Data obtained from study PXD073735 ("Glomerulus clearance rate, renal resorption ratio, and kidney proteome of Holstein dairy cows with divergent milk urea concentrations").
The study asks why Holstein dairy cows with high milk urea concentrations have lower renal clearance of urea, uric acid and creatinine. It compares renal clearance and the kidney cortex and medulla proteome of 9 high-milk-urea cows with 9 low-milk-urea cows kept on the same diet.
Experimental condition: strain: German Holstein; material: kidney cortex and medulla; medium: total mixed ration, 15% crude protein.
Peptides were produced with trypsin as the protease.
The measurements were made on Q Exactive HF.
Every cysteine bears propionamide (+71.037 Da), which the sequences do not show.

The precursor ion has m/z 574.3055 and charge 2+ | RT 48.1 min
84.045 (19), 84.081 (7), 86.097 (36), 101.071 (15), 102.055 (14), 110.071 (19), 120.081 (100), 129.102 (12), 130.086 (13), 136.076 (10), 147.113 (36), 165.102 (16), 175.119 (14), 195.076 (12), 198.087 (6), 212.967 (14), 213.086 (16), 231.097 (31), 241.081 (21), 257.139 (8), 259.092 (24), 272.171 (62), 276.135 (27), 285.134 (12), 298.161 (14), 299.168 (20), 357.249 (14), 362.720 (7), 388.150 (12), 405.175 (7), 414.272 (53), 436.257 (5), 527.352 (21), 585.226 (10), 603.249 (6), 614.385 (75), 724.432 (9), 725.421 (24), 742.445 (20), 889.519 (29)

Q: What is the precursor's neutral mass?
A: 1146.596 Da, obtained as 2 × (m/z − 1.00728).

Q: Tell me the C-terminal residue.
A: K, lysine.

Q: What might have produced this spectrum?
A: EEFQSLGPIK (secure)

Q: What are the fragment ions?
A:
m/z 147.113: y(1)+
m/z 357.249: y(3)+
m/z 414.272: y(4)+
m/z 527.352: y(5)+
m/z 614.385: y(6)+
m/z 742.445: y(7)+
m/z 889.519: y(8)+
m/z 259.092: b(2)+
m/z 129.102: y(1)-H2O+
m/z 130.086: y(1)-NH3+
m/z 724.432: y(7)-H2O+
m/z 725.421: y(7)-NH3+
m/z 362.720: y(7)-H2O++
m/z 436.257: y(8)-H2O++
m/z 241.081: b(2)-H2O+
m/z 388.150: b(3)-H2O+
m/z 102.055: a(1)+
m/z 231.097: a(2)+
m/z 276.135: int FQ
m/z 405.175: int EFQ
m/z 84.045: imm E-H2O
m/z 84.081: imm K-NH3
m/z 86.097: imm L/I
m/z 101.071: imm Q
m/z 120.081: imm F

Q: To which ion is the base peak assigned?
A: Assignment for m/z 120.081: imm F, i.e. the immonium ion of phenylalanine.